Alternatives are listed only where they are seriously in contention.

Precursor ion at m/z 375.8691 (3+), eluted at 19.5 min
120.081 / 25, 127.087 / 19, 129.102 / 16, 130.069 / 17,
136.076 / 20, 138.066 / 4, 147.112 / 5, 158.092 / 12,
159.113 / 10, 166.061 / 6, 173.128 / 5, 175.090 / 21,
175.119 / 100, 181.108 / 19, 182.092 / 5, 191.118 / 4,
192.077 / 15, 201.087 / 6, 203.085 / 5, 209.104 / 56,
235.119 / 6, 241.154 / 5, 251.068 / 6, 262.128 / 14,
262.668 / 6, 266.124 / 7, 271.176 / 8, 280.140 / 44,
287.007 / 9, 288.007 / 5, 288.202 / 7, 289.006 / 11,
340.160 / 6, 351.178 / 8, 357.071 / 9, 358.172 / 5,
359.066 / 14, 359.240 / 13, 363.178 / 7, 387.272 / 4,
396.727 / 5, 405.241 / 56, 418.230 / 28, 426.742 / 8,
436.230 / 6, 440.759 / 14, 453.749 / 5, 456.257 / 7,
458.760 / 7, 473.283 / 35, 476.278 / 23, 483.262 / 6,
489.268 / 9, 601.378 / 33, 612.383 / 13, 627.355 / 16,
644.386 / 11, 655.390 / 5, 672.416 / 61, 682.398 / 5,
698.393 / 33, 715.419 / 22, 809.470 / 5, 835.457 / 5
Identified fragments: -
Best hit: unknown

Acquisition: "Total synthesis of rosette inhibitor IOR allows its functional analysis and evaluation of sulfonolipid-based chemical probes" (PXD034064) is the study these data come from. Enzyme used for proteolysis: trypsin.